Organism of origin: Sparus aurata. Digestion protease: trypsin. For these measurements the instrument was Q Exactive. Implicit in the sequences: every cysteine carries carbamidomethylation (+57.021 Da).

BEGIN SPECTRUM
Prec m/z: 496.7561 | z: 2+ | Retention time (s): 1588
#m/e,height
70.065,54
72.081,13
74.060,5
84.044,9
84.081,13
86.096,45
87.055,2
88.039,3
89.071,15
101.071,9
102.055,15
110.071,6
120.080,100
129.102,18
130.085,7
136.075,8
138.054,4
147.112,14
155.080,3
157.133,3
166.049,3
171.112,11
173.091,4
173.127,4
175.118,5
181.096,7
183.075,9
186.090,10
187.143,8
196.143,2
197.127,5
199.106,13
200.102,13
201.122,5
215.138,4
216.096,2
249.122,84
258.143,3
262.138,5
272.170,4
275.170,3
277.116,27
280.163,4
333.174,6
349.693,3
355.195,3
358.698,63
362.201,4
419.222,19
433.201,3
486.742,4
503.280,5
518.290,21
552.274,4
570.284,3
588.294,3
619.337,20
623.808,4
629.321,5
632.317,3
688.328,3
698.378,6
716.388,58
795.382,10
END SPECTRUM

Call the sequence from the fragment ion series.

Given a precursor m/z of 496.7561 and a charge of 2+, the neutral mass equals 991.498 Da.

With water plus a proton (19.018) as the starting point, the y ladder from the C-terminus reads:
y1 147.112: +128.094 = K
y2 275.170: +128.058 = Q
y3 362.201: +87.031 = S
y4 419.222: +57.021 = G
y5 518.290: +99.068 = V
y6 619.337: +101.047 = T
y7 716.388: +97.051 = P
Delta (MH+ - last y): 276.12 = a gap (could be E + F, in either order)

Partial sequence: <276.12>PTVGSQK.

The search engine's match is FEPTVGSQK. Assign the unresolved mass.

276.12: FE, 276.111 by calculation
Total: 991.497 Da calculated, 991.498 Da from the precursor.

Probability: 0.99
Ion assignments: 147.112 is y1 | 275.170 is y2 | 362.201 is y3 | 419.222 is y4 | 518.290 is y5 | 619.337 is y6 | 716.388 is y7 | 358.698 is y7++ | 277.116 is b2 | 129.102 is y1-H2O | 130.085 is y1-NH3 | 258.143 is y2-NH3 | 698.378 is y7-H2O | 349.693 is y7-H2O++ | 249.122 is a2 | 171.112 is int PT-CO | 173.127 is int TV-CO | 181.096 is int PT-H2O | 199.106 is int PT | 201.122 is int TV | 216.096 is int SQ | 355.195 is int PTVG | 570.284 is int PTVGSQ | 70.065 is imm P | 72.081 is imm V | 74.060 is imm T | 84.044 is imm E-H2O | 84.081 is imm K-NH3 | 101.071 is imm Q | 102.055 is imm E | 120.080 is imm F
Probable second peptide in the scan: AQYEGIADK [z=2] - 200.102 is b2 | 262.138 is y2 | 333.174 is y3 | 503.280 is y5 | 632.317 is y6 | 795.382 is y7